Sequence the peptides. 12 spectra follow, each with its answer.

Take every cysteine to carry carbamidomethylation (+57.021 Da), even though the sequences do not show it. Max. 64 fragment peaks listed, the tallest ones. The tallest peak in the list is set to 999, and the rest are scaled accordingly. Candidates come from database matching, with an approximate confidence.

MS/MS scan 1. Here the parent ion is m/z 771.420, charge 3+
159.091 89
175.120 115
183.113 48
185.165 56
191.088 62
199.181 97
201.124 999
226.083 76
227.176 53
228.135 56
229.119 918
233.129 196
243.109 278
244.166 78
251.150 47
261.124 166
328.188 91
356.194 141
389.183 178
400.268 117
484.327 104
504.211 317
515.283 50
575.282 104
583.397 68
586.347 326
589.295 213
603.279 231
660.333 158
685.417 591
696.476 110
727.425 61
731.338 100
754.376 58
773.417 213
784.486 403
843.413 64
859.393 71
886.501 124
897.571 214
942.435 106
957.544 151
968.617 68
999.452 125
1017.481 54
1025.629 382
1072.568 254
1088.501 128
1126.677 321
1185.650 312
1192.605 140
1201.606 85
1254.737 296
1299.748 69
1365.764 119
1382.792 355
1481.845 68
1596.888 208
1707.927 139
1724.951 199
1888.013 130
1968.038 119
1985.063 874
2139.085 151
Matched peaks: a2 (201.124), b2 (229.119), y17 (1985.063), y5 (685.417), y6 (784.486), y9 (1025.629), y12 (1382.792), y4 (586.347), y10 (1126.677), int PYQD (504.211), y11 (1254.737), int PYQDV (603.279), y7 (897.571), y14 (1596.888), y15 (1724.951), int PY-CO (233.129), int PYQ (389.183), int PY (261.124), int VQQ (356.194), y15-NH3 (1707.927), y16 (1888.013), y12-NH3 (1365.764), y17-NH3 (1968.038), y3 (400.268), int PYQDVQ (731.338), b3 (328.188), imm(W) (159.091), y2 (244.166), int VQ (228.135)
Suggested sequence: DLVPYQDVQQTGALVVWRPK
Certainty: 99%
Bonds covered: 15 of 19
Organism: Streptomyces rimosus
Order taken from the database: D1-L2, D7-V8, G12-A13, P19-K20

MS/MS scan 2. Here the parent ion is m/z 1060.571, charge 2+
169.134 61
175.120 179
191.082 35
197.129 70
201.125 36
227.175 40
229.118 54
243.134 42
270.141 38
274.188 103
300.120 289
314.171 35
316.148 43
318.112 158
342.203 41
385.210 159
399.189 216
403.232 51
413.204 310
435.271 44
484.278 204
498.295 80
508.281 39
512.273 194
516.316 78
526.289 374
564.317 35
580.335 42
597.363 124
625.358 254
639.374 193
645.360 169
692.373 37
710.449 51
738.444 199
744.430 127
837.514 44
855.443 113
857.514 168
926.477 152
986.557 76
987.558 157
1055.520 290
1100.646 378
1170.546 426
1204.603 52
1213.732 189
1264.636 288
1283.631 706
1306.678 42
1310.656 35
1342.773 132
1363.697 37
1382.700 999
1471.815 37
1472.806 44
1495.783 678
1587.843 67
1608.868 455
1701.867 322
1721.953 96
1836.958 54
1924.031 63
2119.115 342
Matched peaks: y11 (1382.700), y10 (1283.631), y12 (1495.783), y13 (1608.868), y9 (1170.546), int PSDIL (526.289), int PSDI (413.204), y8 (1055.520), int PSD (300.120), b6 (625.358), b4 (399.189), a5 (484.278), b7 (738.444), b5 (512.273), int PSDILI (639.374), y1 (175.120), y7 (926.477), a6 (597.363), y6 (855.443), y14 (1721.953), b2 (197.129), a2 (169.134), int DI (229.118), a7 (710.449), y3 (435.271), b8 (837.514), int DIL (342.203), int IL (227.175), y5 (692.373), int DI-CO (201.125), y4 (564.317)
Suggested sequence: VPSDILIVLDEAYQEFIR
Certainty: 99%
Bonds covered: 14 of 17
Organism: Streptomyces rimosus
Order taken from the database: V1-P2, S3-D4, F16-I17

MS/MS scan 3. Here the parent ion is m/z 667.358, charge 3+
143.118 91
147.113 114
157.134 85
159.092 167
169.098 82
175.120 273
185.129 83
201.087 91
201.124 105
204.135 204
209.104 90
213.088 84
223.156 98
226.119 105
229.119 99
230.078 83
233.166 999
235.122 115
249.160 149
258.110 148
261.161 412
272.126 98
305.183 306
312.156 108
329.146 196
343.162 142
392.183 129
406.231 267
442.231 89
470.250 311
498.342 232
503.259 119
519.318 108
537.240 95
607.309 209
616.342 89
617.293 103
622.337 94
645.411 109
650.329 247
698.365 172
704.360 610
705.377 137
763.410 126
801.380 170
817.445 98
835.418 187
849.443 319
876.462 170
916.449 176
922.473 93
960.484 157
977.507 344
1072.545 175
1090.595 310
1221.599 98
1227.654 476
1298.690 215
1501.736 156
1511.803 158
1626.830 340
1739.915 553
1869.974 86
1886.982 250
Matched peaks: a2 (233.166), y16 (1739.915), y11 (1227.654), b2 (261.161), y9 (977.507), y15 (1626.830), y8 (849.443), y10 (1090.595), y3 (305.183), y4 (406.231), y17 (1886.982), y12 (1298.690), y2 (204.135), int DNV (329.146), imm(W) (159.092), y14 (1511.803), y9-NH3 (960.484), int LDN (343.162), y1 (147.113), y5 (519.318), int LD-CO (201.124), int LD (229.119), int AH (209.104), int LDNV (442.231), int DN (230.078)
Suggested sequence: IFLDNVAHIQGSWLTTGK
Certainty: 99%
Bonds covered: 14 of 17
Organism: Streptomyces rimosus
Order taken from the database: N5-V6, G11-W13

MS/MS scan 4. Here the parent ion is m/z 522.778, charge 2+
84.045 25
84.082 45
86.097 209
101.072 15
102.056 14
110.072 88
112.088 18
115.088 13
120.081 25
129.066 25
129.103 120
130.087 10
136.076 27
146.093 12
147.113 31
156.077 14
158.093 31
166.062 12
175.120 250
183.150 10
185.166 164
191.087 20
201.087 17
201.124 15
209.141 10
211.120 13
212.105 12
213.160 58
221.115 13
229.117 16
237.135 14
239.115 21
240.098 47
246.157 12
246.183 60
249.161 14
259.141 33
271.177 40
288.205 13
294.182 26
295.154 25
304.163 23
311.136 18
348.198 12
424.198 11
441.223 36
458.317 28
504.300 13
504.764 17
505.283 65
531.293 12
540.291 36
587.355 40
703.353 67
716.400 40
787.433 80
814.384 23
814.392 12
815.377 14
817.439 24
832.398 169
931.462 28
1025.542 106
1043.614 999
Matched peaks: y1 (175.120), imm(L/I) (86.097), y6 (832.398), a2 (185.166), imm(H) (110.072), y5 (703.353), b2 (213.160), y4 (540.291), y3 (441.223), y1-NH3 (158.093), y7 (931.462), imm(Y) (136.076), imm(E-H2O) (84.045), y2 (304.163), y6-H2O (814.384), imm(R-NH3) (112.088), y6-NH3 (815.377), imm(E) (102.056), y3-NH3 (424.198)
Suggested sequence: LVEYVHER
Certainty: 99%
Bonds covered: 7 of 7
Organism: Streptomyces rimosus
Order taken from the database: none

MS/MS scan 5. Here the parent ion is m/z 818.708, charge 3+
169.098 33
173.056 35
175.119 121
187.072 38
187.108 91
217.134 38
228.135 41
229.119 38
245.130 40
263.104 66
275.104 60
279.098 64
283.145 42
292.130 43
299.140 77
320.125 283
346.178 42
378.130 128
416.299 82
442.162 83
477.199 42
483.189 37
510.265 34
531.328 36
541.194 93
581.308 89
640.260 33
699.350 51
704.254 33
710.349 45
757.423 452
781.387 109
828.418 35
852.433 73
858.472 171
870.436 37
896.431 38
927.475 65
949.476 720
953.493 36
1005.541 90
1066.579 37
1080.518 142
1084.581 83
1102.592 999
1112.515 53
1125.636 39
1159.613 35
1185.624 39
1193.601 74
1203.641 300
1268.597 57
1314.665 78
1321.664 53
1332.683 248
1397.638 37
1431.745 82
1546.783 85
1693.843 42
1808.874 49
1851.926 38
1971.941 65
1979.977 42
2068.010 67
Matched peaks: y9 (1102.592), y6 (757.423), y10 (1203.641), b3 (320.125), y11 (1332.683), y7 (858.472), int DFD (378.130), y1 (175.119), int YDFD (541.194), y8 (1005.541), y13 (1546.783), int YYD (442.162), y9-H2O (1084.581), y3 (416.299), y12 (1431.745), y11-H2O (1314.665), int DF (263.104), y16 (1971.941), int YD (279.098), y15 (1808.874), a3 (292.130), int DFDV (477.199), int TPF (346.178), y14 (1693.843), int PF (245.130), y10-H2O (1185.624), int PF-CO (217.134), y15-NH3²⁺ (896.431), int VE (229.119), b4 (483.189), y4 (531.328), b2 (173.056)
Suggested sequence: DGFYYDFDVETPFTPEDLKR
Certainty: 99%
Bonds covered: 16 of 19
Organism: Streptomyces rimosus
Order taken from the database: D1-G2, P15-E16, L18-K19

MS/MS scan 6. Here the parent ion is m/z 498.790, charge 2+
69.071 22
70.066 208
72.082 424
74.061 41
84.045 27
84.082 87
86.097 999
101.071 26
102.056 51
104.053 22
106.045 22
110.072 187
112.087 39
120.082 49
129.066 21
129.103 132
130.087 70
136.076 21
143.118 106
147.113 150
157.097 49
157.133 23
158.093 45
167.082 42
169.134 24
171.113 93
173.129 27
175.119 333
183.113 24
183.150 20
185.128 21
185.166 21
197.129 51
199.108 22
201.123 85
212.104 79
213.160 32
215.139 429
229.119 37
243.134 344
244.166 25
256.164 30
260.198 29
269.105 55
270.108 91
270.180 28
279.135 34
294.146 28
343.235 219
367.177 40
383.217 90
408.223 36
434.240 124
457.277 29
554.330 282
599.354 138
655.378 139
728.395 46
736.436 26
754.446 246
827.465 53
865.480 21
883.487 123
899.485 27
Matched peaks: imm(L/I) (86.097), a2 (215.139), imm(V) (72.082), b2 (243.134), y5 (554.330), y7 (754.446), y3 (343.235), imm(P) (70.066), y1 (147.113), y6 (655.378), y1-H2O (129.103), y8 (883.487), int TP-CO (171.113), imm(K-NH3) (84.082), int VT (201.123), int PN (212.104), y1-NH3 (130.087), imm(E) (102.056), int PV (197.129), imm(T) (74.061), int EV (229.119), int PNPV (408.223), y4 (457.277), imm(E-H2O) (84.045), int VT-CO (173.129), y7-H2O (736.436), int PV-CO (169.134), int VT-H2O (183.113), int TP (199.108), y8-H2O (865.480)
Suggested sequence: IEVTPNPVK
Certainty: 99%
Bonds covered: 7 of 8
Organism: Streptomyces rimosus
Order taken from the database: P7-V8

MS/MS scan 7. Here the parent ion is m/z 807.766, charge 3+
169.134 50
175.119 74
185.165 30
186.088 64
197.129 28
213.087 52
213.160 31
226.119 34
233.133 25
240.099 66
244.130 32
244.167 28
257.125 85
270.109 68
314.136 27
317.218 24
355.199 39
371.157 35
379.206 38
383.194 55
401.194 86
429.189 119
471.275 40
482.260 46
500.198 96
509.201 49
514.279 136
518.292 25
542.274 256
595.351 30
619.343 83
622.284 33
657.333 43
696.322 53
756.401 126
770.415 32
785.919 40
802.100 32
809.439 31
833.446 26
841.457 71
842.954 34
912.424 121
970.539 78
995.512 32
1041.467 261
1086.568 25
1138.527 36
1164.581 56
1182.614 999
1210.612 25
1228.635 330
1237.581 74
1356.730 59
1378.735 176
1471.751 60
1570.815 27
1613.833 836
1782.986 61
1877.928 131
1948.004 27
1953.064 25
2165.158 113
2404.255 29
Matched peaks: y12 (1228.635), y5-NH3 (514.279), y21 (2165.158), b3 (257.125), int PDG (270.109), b3-NH3 (240.099), b2 (186.088), y17 (1782.986), y14 (1471.751), y13 (1356.730), int PDGL (383.194), b6-NH3 (509.201), int PDGLV (482.260), y15²⁺ (785.919), int GAP (226.119), b7-NH3 (622.284), p-NH3³⁺ (802.100), y15 (1570.815), b9-H2O (833.446), y12-H2O (1210.612), y19 (1953.064), y3 (317.218)
Suggested sequence: QGAPDGLVIVDKPAGFTSHDVVAK
Certainty: 90%
Bonds covered: 9 of 23
Organism: Streptomyces rimosus
Order taken from the database: Q1-G2, P4-D5, G6-L7, V8-I9, P13-V21, V22-K24

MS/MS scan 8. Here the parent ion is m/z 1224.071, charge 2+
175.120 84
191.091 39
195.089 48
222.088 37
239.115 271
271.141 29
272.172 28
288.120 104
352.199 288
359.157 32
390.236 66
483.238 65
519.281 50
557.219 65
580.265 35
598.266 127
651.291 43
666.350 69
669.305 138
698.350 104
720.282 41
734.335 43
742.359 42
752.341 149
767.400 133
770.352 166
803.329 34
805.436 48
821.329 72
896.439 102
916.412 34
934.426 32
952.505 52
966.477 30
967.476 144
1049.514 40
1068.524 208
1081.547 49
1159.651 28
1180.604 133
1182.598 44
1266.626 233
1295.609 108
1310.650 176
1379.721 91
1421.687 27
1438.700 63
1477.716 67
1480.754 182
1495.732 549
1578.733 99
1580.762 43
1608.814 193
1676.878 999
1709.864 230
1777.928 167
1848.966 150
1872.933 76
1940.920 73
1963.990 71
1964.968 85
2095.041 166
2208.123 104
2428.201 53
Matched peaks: y14 (1495.732), y16 (1709.864), y10 (1068.524), y15 (1608.814), y12 (1310.650), y9 (967.476), y7 (767.400), b3 (288.120), y8 (896.439), y17 (1872.933), b8-H2O (821.329), y6 (666.350), y14-H2O (1477.716), y4 (390.236), b6-H2O (557.219), y13 (1438.700), y5 (519.281), b7-H2O (720.282), b9-H2O (934.426), b4 (359.157), y13-NH3 (1421.687)
Suggested sequence: TADASEYTLGQELTAETFESGVK
Certainty: 99%
Bonds covered: 15 of 22
Organism: Streptomyces rimosus
Order taken from the database: T1-D3, S5-E6, E12-L13, S20-K23

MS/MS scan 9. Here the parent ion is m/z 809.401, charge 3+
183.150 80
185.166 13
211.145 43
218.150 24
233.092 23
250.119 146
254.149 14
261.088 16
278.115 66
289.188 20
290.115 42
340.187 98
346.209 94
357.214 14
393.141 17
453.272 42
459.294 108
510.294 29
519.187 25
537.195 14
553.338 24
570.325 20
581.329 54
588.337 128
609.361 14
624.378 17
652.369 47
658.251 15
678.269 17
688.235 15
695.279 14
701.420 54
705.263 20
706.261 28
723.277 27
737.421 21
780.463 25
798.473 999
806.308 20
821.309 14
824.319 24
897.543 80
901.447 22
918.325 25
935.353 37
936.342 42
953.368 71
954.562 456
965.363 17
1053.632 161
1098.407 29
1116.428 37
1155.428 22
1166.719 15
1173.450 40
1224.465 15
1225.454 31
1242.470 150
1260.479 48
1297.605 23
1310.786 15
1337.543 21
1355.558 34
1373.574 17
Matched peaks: y8 (798.473), y10 (954.562), y11 (1053.632), b11-H2O (1242.470), a2 (250.119), y6 (588.337), y5 (459.294), int PIE (340.187), y4 (346.209), int PI-CO (183.150), y9 (897.543), b8 (953.368), b2 (278.115), y7 (701.420), int PIELGA (581.329), b11 (1260.479), int PI (211.145), int PIEL (453.272), b8-NH3 (936.342), b10 (1173.450), b8-H2O (935.353), b9 (1116.428), b12-H2O (1355.558), int PIELG (510.294), b6 (723.277), b5-H2O (519.187), y8-H2O (780.463), b7 (824.319), y2 (218.150), y15²⁺ (737.421), y6-H2O (570.325), y3 (289.188), b6-H2O (705.263), b7-H2O (806.308), b12 (1373.574), b3 (393.141), b2-NH3 (261.088), y12 (1166.719), b5 (537.195), a6 (695.279), int GVP (254.149), int GSLV (357.214)
Suggested sequence: NYDGSWTEYGSLVGVPIELGAAK
Certainty: 99%
Bonds covered: 19 of 22
Organism: Streptomyces rimosus
Order taken from the database: N1-Y2, G4-S5, A22-K23

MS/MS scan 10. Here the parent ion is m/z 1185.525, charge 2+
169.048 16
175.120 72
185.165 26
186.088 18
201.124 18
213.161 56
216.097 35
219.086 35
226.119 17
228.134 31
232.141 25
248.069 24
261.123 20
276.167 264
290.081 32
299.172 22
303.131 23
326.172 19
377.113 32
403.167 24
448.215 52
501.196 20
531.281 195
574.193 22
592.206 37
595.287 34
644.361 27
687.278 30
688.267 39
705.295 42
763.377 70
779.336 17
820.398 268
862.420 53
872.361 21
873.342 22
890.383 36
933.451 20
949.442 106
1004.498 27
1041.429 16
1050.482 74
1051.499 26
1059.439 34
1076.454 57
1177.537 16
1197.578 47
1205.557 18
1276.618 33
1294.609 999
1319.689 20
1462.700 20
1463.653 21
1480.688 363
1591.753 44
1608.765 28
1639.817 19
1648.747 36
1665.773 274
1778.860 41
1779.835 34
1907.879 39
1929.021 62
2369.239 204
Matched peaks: y12 (1294.609), y13 (1480.688), y15 (1665.773), y8 (820.398), y2 (276.167), y9 (949.442), y10 (1050.482), y1 (175.120), y7 (763.377), b9 (1076.454), y4 (448.215), b6 (705.295), y16 (1778.860), y17 (1907.879), b6-NH3 (688.267), b5 (592.206), b8 (890.383), y15-NH3 (1648.747), b2 (216.097), y5 (595.287), b9-NH3 (1059.439), y12-H2O (1276.618), int SCE (377.113), int CE (290.081), b6-H2O (687.278), y14 (1608.765), int CEL (403.167), int SC (248.069), b3 (303.131), b8-NH3 (873.342), int LGQ (299.172), b5-H2O (574.193), y13-NH3 (1463.653), b8-H2O (872.361), y13-H2O (1462.700), int GQ (186.088), int GPA (226.119)
Suggested sequence: TNSCELGQWPFTEGPAFGDTR
Certainty: 99%
Bonds covered: 16 of 20
Organism: Streptomyces rimosus
Order taken from the database: T1-N2, P10-F11, P15-A16, G18-D19

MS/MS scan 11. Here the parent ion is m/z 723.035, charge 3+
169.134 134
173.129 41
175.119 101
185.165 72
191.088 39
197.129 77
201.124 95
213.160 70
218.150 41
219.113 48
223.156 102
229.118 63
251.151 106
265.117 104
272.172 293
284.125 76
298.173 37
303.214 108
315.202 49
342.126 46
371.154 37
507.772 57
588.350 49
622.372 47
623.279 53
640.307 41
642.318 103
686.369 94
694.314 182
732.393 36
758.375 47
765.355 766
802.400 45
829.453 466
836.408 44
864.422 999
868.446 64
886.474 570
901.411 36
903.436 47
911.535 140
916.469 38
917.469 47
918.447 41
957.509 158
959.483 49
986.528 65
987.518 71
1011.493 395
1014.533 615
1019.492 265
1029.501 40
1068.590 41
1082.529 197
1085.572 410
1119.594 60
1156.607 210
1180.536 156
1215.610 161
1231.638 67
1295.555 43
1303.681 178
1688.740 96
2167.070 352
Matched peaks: b9 (864.422), b8 (765.355), y11 (1014.533), y9 (886.474), y8 (829.453), y12 (1085.572), b10 (1011.493), y13 (1156.607), b11 (1082.529), b7 (694.314), y14 (1303.681), y10 (957.509), y2 (303.214), b2 (251.151), a2 (223.156), int ID-CO (201.124), int ID (229.118), y11²⁺ (507.772), b6 (623.279), y5 (588.350), b4²⁺ (219.113), y7 (732.393)
Suggested sequence: HLEGADAAVFAAGAGPGSGIDRK
Certainty: 99%
Bonds covered: 15 of 22
Organism: Streptomyces rimosus
Order taken from the database: H1-L2, E3-G4, A5-D6, G17-S18, G19-D21, R22-K23

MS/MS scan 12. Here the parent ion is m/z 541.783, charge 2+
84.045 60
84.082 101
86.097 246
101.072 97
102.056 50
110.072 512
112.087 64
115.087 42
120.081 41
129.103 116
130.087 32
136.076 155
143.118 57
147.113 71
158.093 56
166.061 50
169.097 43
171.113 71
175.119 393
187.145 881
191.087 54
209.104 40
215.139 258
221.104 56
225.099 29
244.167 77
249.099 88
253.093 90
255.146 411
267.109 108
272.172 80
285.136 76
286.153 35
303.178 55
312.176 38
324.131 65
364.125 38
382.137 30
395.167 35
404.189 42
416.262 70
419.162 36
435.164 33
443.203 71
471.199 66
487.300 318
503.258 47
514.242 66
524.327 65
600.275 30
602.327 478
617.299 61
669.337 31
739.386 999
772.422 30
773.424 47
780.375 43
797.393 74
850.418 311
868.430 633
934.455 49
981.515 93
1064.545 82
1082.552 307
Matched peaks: y6 (739.386), a2 (187.145), y7 (868.430), imm(H) (110.072), y5 (602.327), y1 (175.119), y4 (487.300), y7-H2O (850.418), b2 (215.139), imm(L/I) (86.097), int EH (267.109), imm(Q) (101.072), y8 (981.515), int HD (253.093), int EH-H2O (249.099), y3 (416.262), int HDA (324.131), imm(R-NH3) (112.087), imm(E-H2O) (84.045), y1-NH3 (158.093), y2 (303.178), imm(E) (102.056), int EHD-H2O (364.125), y2-NH3 (286.153), int EHD (382.137), int HD-CO (225.099)
Suggested sequence: TLEHDALQR
Certainty: 99%
Bonds covered: 8 of 8
Organism: Streptomyces rimosus
Order taken from the database: none

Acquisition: The sample derives from Streptomyces rimosus subsp. rimosus. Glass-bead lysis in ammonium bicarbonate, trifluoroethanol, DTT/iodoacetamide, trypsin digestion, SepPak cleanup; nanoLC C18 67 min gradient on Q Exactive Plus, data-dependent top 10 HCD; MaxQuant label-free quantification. The digest was prepared with trypsin. Charge deconvolution was applied to those fragments whose charge was readable.